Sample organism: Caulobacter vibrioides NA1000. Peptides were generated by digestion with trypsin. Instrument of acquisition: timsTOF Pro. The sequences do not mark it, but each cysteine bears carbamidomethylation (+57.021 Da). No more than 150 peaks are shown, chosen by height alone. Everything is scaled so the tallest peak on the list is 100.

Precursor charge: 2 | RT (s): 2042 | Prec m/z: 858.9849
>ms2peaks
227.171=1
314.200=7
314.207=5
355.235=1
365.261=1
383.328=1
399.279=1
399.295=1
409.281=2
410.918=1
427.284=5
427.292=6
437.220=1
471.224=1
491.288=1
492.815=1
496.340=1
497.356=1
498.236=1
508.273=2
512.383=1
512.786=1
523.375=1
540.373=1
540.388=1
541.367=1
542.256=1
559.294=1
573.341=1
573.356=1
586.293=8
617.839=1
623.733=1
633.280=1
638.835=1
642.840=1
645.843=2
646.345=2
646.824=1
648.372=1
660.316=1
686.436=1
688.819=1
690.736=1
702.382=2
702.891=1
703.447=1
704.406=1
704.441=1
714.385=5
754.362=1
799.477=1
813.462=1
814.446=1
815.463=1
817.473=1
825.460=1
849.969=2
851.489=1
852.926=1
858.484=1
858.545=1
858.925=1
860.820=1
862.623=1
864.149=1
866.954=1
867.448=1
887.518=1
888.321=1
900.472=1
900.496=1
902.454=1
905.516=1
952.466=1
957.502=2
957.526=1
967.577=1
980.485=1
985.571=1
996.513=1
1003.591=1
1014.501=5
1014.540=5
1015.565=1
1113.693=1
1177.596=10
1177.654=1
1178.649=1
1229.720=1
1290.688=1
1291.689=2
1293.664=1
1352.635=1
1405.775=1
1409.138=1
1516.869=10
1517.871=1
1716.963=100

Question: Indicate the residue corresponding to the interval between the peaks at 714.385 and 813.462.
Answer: Here the gap is 99.077, a match for valine (V) with its residue mass of 99.068.

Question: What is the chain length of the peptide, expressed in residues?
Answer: Peptide length = 16 residues.

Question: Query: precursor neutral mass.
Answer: 1715.955 Da, where the mass equals 2 times (m/z − 1.00728).

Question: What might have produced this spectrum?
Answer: TVLILYGGSVKPENAR
Probability correct: 99%

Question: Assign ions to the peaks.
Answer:
314.207 → b3
399.295 → a4
409.281 → b4-H2O
427.292 → b4
471.224 → y4-H2O
512.383 → a5
540.373 → b5
586.293 → y5
645.843 → y12 2+
646.345 → y12 2+ 13C
702.382 → y13 2+
703.447 → b6
714.385 → y6
799.477 → b8-H2O
813.462 → y7
817.473 → b8
849.969 → precursor-H2O 2+
900.496 → y8
957.502 → y9
985.571 → b10-H2O
996.513 → y10-H2O
1003.591 → b10
1014.540 → y10
1177.596 → y11
1290.688 → y12
1516.869 → y14
1517.871 → y14 13C
1716.963 → precursor

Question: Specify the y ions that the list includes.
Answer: y5, y6, y7, y8, y9, y10, y11, y12, y13 and y14.

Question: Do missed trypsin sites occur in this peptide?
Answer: No.

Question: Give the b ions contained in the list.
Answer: b3, b4, b5, b6, b8 and b10.

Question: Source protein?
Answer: Triosephosphate isomerase (tpiA, Q9A733), residues 208 to 223.